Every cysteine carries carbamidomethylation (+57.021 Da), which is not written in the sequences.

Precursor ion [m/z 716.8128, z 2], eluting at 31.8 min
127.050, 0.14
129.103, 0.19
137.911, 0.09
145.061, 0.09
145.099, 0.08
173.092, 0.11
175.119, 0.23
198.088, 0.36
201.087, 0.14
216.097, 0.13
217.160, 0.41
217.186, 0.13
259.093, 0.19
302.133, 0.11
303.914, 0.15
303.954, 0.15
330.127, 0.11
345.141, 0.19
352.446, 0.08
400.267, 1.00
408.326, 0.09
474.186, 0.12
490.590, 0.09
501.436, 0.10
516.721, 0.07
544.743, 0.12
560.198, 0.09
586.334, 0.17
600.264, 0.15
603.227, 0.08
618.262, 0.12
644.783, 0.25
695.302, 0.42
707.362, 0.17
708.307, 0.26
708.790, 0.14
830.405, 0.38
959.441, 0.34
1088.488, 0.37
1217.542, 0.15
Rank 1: QSEESPADDGELR (0.90)
Modifications: none
Formula: C56H89N17O27
Calculated mass: 1431.6114 Da
Explained intensity: 31%
Bond coverage: 4 of 12
Source protein: Transcriptional regulator ATRX (Atrx, Q61687)
Organism: Mus musculus
Order not shown by the fragments: Q1-S2, S5-L12
Annotated peaks: 175.119 is y1; 959.441 is y9; 1088.488 is y10; 544.743 is y10++; 1217.542 is y11; 216.097 is b2; 345.141 is b3; 474.186 is b4; 600.264 is y11-H2O++; 198.088 is b2-H2O; 708.307 is parent-NH3++

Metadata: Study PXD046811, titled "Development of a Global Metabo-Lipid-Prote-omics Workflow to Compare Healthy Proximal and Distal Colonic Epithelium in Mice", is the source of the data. This sample is of Mus musculus origin. Sample conditions: genotype: wild type; health: healthy. Protein cleavage by trypsin. Note that the data were acquired on Q Exactive HF-X with HCD fragmentation.